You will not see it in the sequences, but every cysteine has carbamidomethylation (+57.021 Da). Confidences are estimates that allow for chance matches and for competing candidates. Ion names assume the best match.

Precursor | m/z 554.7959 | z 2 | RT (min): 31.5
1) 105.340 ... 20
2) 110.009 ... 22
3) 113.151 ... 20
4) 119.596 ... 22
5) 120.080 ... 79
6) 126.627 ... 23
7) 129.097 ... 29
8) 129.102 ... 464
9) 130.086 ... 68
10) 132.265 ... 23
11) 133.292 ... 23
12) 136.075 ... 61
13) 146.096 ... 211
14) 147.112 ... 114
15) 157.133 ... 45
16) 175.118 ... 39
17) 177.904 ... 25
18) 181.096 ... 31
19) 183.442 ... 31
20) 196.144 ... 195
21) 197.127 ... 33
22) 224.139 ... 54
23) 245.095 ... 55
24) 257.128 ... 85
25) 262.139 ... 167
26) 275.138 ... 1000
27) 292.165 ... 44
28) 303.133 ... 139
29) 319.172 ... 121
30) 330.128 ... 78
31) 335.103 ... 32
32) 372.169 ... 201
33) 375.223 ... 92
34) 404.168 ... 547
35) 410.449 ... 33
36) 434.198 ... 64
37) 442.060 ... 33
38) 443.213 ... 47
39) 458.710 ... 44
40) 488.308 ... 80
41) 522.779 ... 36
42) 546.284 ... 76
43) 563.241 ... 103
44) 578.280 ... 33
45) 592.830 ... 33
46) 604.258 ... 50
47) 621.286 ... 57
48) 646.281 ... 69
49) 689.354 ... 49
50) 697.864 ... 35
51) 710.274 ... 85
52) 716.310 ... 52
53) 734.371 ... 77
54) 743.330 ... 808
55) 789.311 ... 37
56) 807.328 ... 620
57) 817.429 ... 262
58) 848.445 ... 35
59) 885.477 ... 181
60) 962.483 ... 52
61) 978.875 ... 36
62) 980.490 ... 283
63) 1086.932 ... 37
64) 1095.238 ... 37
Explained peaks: 147.112 (y1), 262.139 (y2), 375.223 (y3), 488.308 (y4), 817.429 (y7), 980.490 (y8), 292.165 (b2), 621.286 (b5), 734.371 (b6), 962.483 (b8), 129.102 (y1-H2O), 130.086 (y1-NH3), 275.138 (b2-NH3), 604.258 (b5-NH3), 546.284 (precursor-NH3(2+)), 330.128 (internal-DVD), 443.213 (internal-DVDL), 136.075 (imm. Y)
Suggested sequence: KYDVDLLDK, 99%
Elemental formula: C50H81N11O17
Calculated mass: 1107.5812 Da
Backbone bonds with an ion: 6 of 8
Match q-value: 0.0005
Source protein: ABC transporter ATPase (Fjoh_4581, A5FB43)
Location: 90-98
Species: Flavobacterium johnsoniae
Neutral mass: 1107.577 Da

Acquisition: The sample originates from Flavobacterium johnsoniae UW101. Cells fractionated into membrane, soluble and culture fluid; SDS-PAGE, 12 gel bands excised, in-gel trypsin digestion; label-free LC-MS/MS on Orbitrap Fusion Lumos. Recorded for this sample: strain: UW101; extract: SDS-PAGE gel bands, trypsin digest. Proteolytic enzyme: trypsin. Analysis was carried out on Orbitrap Fusion Lumos.